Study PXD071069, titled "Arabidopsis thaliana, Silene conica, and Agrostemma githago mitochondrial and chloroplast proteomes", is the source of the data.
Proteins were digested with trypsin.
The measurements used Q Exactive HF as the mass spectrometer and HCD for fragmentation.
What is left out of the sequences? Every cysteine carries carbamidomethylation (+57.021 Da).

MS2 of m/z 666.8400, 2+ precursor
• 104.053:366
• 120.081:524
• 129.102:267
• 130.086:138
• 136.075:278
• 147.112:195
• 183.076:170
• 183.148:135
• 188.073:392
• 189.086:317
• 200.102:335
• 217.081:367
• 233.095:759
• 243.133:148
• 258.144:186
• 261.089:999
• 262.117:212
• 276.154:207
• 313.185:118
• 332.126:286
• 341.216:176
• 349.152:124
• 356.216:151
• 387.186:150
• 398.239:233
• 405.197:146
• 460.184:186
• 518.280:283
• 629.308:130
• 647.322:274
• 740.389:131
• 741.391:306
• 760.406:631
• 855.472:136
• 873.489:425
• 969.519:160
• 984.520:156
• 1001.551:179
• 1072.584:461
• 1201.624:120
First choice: MEAQILELEEK
Reliability: almost certain, 99%
PTMs: none | Observed mass: 1331.665 Da
Labelled peaks: {"147.112": "y1", "276.154": "y2", "405.197": "y3", "518.280": "y4", "647.322": "y5", "760.406": "y6", "873.489": "y7", "1001.551": "y8", "1072.584": "y9", "1201.624": "y10", "261.089": "b2", "332.126": "b3", "460.184": "b4", "129.102": "y1-H2O", "130.086": "y1-NH3", "258.144": "y2-H2O", "387.186": "y3-H2O", "629.308": "y5-H2O", "855.472": "y7-H2O", "984.520": "y8-NH3", "233.095": "a2", "200.102": "internal AQ", "243.133": "internal LE", "313.185": "internal AQI", "356.216": "internal ILE", "104.053": "immonium M"}